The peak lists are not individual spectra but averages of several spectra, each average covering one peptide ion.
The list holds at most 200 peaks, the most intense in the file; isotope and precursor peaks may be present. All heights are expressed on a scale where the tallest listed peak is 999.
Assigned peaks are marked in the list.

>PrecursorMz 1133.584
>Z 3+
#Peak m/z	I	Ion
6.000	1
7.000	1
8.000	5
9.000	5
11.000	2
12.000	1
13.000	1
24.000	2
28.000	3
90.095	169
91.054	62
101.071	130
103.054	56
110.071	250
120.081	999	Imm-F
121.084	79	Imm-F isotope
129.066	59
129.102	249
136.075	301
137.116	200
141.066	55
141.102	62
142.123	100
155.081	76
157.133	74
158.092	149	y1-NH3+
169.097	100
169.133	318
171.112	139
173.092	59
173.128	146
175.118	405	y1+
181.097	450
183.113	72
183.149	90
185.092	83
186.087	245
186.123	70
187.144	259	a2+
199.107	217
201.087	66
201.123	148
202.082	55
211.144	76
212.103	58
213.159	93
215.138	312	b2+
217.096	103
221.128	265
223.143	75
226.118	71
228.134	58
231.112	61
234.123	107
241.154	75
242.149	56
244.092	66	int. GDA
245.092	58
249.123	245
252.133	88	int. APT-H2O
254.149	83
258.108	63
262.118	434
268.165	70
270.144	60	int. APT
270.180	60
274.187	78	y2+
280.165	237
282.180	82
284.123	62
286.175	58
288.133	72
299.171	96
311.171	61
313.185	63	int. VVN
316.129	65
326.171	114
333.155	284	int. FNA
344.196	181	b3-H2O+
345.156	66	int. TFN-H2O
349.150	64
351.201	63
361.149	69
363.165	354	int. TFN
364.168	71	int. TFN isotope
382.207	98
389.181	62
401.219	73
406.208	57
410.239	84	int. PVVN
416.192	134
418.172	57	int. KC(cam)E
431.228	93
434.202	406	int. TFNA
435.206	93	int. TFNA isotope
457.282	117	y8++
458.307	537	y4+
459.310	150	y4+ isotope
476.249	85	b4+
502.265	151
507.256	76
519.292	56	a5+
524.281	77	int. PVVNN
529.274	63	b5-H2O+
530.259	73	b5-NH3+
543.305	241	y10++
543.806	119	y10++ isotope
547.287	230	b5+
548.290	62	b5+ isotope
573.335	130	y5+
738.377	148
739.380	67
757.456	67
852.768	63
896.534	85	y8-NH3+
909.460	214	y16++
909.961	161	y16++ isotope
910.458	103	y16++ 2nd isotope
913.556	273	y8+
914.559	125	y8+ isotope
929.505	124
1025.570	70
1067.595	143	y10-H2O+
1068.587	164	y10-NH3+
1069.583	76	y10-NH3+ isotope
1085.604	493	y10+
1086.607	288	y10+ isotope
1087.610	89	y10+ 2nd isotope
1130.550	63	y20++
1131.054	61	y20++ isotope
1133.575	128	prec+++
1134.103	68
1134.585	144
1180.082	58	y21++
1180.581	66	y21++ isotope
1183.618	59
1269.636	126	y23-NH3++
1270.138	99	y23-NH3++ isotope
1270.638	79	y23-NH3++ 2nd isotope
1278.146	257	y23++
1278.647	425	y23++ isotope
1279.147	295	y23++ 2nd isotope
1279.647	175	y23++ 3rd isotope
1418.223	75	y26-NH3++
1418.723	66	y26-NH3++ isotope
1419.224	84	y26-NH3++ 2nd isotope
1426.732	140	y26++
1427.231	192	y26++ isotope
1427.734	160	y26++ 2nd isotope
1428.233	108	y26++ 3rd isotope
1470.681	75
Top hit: ITFNAPTVPVVNNVDVKC(cam)ETN(deam)GDAIRDALVR
Certainty: 90%
Modifications: carbamidomethylation on C18 and deamidation on N21 | Calculated monoisotopic mass: 3397.7300 Da | Matched intensity: 55% | Bonds covered: 13 of 30 | Protein: Malonyl CoA-acyl carrier protein transacylase (fabD, P0AAI9) | Location: 219-249 | Taxon: Escherichia coli

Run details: The sample comes from Escherichia coli. Ion dissociation was performed by HCD.